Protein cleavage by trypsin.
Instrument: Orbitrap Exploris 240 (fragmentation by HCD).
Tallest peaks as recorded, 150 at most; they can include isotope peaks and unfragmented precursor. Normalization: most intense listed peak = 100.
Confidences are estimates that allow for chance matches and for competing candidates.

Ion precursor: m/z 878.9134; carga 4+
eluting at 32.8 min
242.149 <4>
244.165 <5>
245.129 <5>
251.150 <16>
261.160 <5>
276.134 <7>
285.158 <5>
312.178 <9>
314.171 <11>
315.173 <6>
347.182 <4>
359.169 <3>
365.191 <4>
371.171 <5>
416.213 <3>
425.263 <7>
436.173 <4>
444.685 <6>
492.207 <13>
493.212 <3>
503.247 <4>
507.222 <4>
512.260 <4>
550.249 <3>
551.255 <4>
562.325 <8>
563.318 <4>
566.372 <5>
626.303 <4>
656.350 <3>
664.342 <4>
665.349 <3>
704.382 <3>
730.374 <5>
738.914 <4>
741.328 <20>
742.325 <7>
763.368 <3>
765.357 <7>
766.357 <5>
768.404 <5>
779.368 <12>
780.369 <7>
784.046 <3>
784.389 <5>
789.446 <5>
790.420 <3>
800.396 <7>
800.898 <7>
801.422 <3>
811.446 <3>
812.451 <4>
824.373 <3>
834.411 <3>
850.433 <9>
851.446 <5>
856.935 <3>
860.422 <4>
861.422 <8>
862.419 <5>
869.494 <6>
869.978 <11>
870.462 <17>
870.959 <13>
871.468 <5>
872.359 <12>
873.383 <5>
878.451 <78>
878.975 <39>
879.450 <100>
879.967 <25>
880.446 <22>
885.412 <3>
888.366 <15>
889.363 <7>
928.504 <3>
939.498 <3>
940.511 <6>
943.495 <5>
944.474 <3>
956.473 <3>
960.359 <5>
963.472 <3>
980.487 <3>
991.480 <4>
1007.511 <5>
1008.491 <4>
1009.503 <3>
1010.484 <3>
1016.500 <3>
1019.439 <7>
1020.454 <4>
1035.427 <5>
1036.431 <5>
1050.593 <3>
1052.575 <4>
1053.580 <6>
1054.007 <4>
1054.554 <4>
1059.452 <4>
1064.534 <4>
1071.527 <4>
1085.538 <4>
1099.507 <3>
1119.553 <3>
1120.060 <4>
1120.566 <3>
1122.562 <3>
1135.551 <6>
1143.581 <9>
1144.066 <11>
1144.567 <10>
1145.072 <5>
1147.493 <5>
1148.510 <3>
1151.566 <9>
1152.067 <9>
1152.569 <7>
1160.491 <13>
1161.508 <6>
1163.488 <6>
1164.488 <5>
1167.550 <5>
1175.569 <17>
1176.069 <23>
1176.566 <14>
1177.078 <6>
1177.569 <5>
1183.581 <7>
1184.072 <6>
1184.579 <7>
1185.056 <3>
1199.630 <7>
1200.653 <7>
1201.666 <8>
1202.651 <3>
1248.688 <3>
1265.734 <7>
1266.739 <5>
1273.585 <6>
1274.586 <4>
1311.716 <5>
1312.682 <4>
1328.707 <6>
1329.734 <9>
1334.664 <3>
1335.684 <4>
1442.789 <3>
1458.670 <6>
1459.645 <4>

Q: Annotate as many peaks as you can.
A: y2+ at 312.178, y3+ at 425.263, y4+ at 562.325, y6+ at 789.446, y8+ at 1007.511, y11+ at 1334.664, y13++ at 800.396, y14++ at 856.935, y19++ at 1175.569, y19+++ at 784.046, b2+ at 251.150, b3+ at 365.191, b4+ at 512.260, b5+ at 626.303, b6+ at 741.328, b6++ at 371.171, b7+ at 888.366, b7++ at 444.685, b8+ at 1035.427, b9+ at 1163.488, y10-CH4SO+ at 1199.630, b3-H2O+ at 347.182, b7-NH3++ at 436.173, internal PFFD at 507.222, b6+ 13C at 742.325, y13++ 13C at 800.898, b7+ 13C at 889.363, b8+ 13C at 1036.431, b9+ 13C at 1164.488, y19++ 13C at 1176.069, y19++ 13C2 at 1176.566

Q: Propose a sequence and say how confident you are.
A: HLNFNDM(ox)FQPFFDMIHQAQQAM(ox)NLHLHR
Conf.: probable, 85%
Could also be: HLNFNDMFQPFFDM(ox)IHQAQQAM(ox)NLHLHR, unlikely, 15%

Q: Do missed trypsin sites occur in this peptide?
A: None were missed.

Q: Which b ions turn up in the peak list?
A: b2, b3, b4, b5, b6, b7, b8 and b9.

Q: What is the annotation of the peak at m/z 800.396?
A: mz=800.396; ion=y13++; description=the last 13 residues (HQAQQAMNLHLHR), charge 2+